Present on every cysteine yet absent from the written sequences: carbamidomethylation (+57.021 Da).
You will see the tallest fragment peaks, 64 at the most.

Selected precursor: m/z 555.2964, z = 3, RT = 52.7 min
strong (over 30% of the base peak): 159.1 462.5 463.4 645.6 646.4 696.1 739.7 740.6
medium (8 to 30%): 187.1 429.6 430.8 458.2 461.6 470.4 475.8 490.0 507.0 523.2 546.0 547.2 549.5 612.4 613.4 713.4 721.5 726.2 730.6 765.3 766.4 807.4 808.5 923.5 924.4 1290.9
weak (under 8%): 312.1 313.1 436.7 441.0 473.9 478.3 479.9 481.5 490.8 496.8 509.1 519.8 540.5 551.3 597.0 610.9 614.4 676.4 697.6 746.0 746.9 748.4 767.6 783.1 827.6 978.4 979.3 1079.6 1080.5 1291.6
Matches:
* SVSTPLTTLDATSDKK (very likely)
Calculated mass: 1662.8676 Da; Precursor mass error: -0.1 ppm; Matched intensity: 35%; Backbone bonds with an ion: 6 of 15; Source protein: Glutamine and serine-rich protein 1 (QSER1, Q2KHR3); Species: Homo sapiens; Neutral mass: 1662.867 Da; Residues whose order the peaks leave open: S1-V2, T8-K16
Fragment annotation: [(159.1, "a2"), (187.1, "b2"), (490.0, "y9^2+"), (540.5, "y10^2+"), (549.5, "prec-H2O^3+"), (597.0, "y11^2+"), (645.6, "y12^2+"), (696.1, "y13^2+"), (730.6, "y14-H2O^2+"), (739.7, "y14^2+"), (978.4, "y9"), (1079.6, "y10")]

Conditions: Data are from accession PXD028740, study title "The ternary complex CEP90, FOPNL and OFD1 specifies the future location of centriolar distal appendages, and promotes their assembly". The sample comes from Homo sapiens. Recorded for this sample: strain: HEK293 Flp-In T-REx; material: centrosome-nucleus complexes; extract: streptavidin pull-down (BioID). Enzymatic digestion was performed using trypsin. Mass spectrometer: Orbitrap Fusion. Fragmentation method: CID. Low-resolution MS/MS; allow 0.5 m/z on fragment masses.